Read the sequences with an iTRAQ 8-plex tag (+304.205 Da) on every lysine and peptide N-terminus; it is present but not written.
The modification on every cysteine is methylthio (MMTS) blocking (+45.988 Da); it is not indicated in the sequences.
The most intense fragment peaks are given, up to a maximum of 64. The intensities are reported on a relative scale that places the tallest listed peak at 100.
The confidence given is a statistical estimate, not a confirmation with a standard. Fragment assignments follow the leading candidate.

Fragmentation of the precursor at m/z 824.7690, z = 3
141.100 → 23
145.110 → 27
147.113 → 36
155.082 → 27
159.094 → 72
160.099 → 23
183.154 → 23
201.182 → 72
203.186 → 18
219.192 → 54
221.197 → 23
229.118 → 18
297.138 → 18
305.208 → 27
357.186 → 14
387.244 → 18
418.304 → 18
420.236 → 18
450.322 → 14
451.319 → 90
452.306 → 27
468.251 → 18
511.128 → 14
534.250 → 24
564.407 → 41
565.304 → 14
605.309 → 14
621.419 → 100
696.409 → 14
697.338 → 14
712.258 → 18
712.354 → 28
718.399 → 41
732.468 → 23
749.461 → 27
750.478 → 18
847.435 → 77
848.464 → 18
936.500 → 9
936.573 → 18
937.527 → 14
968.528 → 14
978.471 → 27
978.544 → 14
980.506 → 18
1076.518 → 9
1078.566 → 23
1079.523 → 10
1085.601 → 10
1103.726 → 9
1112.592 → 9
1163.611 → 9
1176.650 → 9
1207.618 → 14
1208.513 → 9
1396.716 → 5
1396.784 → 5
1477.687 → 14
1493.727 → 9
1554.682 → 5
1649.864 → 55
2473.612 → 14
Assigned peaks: 451.32 -> y1 | 564.41 -> y2 | 621.42 -> y3 | 605.31 -> b3 | 718.40 -> b4 | 847.44 -> b5 | 978.47 -> b6 | 732.47 -> y4-NH3 | 159.09 -> W immonium | 305.21 -> whole tag | 160.10 -> W immonium isotope
Proposed peptide: NDALEMVEETTWQGLK, 90%
Modified residues: only the fixed ones; Error: +1.0 ppm; Share of listed intensity explained: 36%; Bond coverage: 7 of 15

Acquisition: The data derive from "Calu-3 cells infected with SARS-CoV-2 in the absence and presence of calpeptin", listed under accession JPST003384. The sample originates from Homo sapiens. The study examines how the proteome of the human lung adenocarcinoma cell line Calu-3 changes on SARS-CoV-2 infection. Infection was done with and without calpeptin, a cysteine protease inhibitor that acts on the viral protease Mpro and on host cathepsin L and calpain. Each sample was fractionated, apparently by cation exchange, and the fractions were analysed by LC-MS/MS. Conditions of this sample: strain: Calu-3; material: cells. Enzymatic digestion was performed using trypsin. Spectrometer: TripleTOF 5600.